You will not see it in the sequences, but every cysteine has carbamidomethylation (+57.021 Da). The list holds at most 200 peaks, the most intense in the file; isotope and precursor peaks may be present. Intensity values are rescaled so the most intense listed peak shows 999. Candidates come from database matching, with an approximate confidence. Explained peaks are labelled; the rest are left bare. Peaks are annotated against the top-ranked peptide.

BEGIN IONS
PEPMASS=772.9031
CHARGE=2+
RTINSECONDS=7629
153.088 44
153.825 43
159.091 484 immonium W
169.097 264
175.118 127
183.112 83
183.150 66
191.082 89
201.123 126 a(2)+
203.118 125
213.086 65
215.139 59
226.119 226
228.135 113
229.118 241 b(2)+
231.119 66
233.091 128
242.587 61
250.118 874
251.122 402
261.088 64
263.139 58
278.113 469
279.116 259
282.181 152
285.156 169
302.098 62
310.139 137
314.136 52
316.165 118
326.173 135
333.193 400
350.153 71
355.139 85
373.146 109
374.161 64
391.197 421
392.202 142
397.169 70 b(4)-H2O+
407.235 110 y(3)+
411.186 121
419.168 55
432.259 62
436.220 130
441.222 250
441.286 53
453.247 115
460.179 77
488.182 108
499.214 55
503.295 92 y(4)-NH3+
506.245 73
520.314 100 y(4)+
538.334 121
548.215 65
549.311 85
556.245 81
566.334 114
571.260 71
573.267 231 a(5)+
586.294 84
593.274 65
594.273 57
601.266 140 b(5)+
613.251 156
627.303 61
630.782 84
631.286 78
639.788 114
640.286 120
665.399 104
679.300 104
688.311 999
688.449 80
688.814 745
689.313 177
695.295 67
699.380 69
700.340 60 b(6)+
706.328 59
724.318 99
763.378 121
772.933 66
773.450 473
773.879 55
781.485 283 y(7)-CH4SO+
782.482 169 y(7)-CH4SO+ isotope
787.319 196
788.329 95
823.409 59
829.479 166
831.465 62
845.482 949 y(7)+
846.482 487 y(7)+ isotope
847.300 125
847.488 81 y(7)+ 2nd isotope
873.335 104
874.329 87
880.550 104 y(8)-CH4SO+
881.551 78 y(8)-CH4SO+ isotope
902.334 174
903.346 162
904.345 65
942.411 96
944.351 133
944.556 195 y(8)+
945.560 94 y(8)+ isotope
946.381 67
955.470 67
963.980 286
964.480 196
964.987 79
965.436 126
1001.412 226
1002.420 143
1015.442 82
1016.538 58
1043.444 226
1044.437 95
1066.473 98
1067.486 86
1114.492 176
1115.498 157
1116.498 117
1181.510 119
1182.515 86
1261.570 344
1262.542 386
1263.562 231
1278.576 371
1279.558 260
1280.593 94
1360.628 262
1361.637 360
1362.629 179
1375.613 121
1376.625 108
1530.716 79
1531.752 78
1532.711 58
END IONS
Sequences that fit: {"LDEGWVPLDIM(ox)IK": 0.90}
Modified residues: oxidation on M11; Monoisotopic mass: 1543.7956 Da; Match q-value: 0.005; Source protein: Lupus La protein homolog (Ssb, G3GU92); Taxon: Cricetulus griseus; Neutral mass: 1543.792 Da; Order taken from the database: L1-D2, E3-W5, P7-D9, M11-K13
Probably mixed in: NYLPAINGIVFLVDCADHER/3 at m/z 772.72, with y(1)+ 175.12, b(2)+ 278.11, b(3)+ 391.20, y(3)+ 441.22, y(6)+ 787.32, y(8)+ 1001.41, y(10)+ 1261.57

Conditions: organism=Cricetulus griseus. Recorded for this sample: strain: CHO-K1 (monoclonal antibody producing); material: cells; medium: SFM-II; treatment: 37 °C (no shift). Proteins were subjected to digestion with trypsin. Peptides were fragmented with HCD and the spectra were recorded on Orbitrap Eclipse.